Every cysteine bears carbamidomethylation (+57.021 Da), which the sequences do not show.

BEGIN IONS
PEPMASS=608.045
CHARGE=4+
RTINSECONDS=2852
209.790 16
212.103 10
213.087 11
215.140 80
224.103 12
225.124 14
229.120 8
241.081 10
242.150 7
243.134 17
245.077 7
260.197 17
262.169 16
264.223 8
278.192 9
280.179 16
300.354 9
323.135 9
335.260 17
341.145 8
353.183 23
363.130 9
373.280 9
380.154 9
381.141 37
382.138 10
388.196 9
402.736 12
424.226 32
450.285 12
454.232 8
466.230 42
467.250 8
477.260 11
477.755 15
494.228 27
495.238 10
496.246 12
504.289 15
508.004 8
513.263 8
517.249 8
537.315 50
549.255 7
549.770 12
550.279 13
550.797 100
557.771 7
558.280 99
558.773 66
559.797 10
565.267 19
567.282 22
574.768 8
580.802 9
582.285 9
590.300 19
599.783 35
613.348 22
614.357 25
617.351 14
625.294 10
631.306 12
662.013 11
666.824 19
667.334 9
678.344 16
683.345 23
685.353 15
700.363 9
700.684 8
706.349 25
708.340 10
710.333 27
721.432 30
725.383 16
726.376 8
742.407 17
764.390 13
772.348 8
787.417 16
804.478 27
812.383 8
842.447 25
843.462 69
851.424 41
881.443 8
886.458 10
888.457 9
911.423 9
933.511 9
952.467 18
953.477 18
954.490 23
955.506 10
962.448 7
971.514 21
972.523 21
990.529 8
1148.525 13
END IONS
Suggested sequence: TLS(+79.97)PGK(+4.03)ENVSALDM(+15.99)EK(+4.03)ESEEK(+4.03)
Match probability: 0.95
Next best: nothing close
Modifications: phosphorylation on S3, a SILAC label on K6, oxidation on M14, a SILAC label on K16 and a SILAC label on K21; Formula: C96H150[2H]12N25O43PS; Calculated mass: 2428.1470 Da; Cleavages seen: 12 of 20; Precursor neutral mass: 2428.151 Da
Ion assignments:
b2: 215.140
y2-H2O: 262.169
y2: 280.179
b3: 382.138
y4: 496.246
y8++: 517.249
b10++: 549.255
y9++: 574.768
y5: 625.294
y10++: 631.306
y11++: 666.824
y12-CH4SO++: 678.344
y18+++: 683.345
y12++: 710.333
b14++: 772.348
y7: 886.458
b8: 911.423
y9: 1148.525

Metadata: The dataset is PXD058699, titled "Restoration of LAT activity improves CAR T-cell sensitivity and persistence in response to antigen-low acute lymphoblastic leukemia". The sample was obtained from Homo sapiens. The protease here was trypsin. Instrument used: Q Exactive HF-X. Fragmentation used: HCD.